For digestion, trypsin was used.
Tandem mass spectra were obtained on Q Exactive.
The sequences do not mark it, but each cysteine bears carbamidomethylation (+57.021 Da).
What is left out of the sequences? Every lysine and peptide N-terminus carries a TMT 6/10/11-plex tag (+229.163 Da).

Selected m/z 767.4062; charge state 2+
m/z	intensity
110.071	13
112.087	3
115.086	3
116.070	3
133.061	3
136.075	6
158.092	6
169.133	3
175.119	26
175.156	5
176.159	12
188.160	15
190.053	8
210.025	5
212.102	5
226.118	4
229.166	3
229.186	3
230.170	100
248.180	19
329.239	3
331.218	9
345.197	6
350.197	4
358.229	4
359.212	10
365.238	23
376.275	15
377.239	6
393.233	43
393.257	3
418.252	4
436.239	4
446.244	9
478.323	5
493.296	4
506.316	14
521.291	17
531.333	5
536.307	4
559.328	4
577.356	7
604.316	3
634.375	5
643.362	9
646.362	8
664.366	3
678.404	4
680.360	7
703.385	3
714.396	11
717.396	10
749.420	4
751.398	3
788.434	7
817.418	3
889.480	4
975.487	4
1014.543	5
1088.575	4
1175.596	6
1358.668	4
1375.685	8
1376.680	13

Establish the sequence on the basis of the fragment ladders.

From precursor m/z 767.4062 and charge 2+, the neutral mass comes to 1532.798 Da.

y series, reading in from the C-terminus, initial value water plus a proton (19.018):
y1 175.119: +156.101 = R
y ion 817.418: +642.299 = an unassigned stretch
y ion 975.487: +158.069 = possibly A + S, or G + T (order not shown)
y ion 1175.596: +200.109 = possibly L/I + S, or T + V (order not shown)
Last y ion to MH+: 358.21 = E with the terminal +229.16

b-ion ladder, read starting at the N-terminus, from a single proton (1.007):
b1 359.212: +358.205 = E with the terminal +229.16
b2 446.244: +87.032 = S
b3 559.328: +113.084 = L/I
b4 646.362: +87.034 = S
b5 717.396: +71.034 = A
b6 788.434: +71.038 = A
b7 889.480: +101.046 = T
b9 1088.575: +199.095 = possibly A + Q (order not shown)

The complement of y 175.119 lies 271.12 from b 1088.575: possibly D + R (order not shown)

What the steps support is ESLSAAT(199.095 Da)(271.12 Da)R; they leave the rest open. L = Leu or Ile.

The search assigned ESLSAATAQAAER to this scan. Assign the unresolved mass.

The gap of 199.095 is AQ, calculated 199.096.
The gap of 271.12 is AAE, calculated 271.117.
The peptide's calculated mass is 1532.800 Da.

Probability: 99%
Annotation: 112.087 (immonium R-NH3); 158.092 (y1-NH3); 175.119 (y1); 230.170 (tag ion); 331.218 (a1); 359.212 (b1); 418.252 (a2); 446.244 (b2); 531.333 (a3); 559.328 (b3); 646.362 (b4); 717.396 (b5); 788.434 (b6); 817.418 (y8); 889.480 (b7); 975.487 (y10); 1088.575 (b9); 1175.596 (y12)